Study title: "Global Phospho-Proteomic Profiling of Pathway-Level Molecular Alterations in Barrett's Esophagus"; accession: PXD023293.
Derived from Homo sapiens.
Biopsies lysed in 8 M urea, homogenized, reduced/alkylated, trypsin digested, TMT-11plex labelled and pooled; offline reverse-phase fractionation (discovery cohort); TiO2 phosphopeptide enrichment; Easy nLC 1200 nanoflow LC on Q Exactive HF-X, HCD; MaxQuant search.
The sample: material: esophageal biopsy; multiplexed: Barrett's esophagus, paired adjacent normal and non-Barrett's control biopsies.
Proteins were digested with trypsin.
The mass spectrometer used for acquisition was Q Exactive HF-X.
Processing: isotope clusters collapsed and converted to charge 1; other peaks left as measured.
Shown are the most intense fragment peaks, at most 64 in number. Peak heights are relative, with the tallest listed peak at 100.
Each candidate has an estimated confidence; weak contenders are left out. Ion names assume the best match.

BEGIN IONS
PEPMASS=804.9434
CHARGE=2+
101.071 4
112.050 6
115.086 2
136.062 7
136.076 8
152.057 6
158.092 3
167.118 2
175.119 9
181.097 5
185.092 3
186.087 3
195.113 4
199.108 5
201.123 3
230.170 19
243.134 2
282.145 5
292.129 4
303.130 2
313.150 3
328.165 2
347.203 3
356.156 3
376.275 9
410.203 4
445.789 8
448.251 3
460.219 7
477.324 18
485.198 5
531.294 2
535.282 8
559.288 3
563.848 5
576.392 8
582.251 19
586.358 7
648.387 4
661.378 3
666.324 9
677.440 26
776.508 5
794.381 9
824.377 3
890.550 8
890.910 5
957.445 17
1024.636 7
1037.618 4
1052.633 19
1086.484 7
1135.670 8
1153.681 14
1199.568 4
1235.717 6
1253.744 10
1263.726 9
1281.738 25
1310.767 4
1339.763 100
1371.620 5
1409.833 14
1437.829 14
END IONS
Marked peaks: y1 +K(+229.16) at 376.275 | y2 +T at 477.324 | y3 +V at 576.392 | y4 +T at 677.440 | y5 +V at 776.508 | y6 +N at 890.550 | y7 +F at 1037.618 | y9 +PT at 1235.717 | b4 at 303.130 | b5-H2O at 356.156 | whole tag at 230.170
Interpretation: STGGAPTFNVTVTK(+229.16) [confident]
Elemental formula: C68[13C]4H118N17[15N]O23 | Calculated mass: 1607.8722 Da | Protein match: Profilin-1 (PFN1, P07737)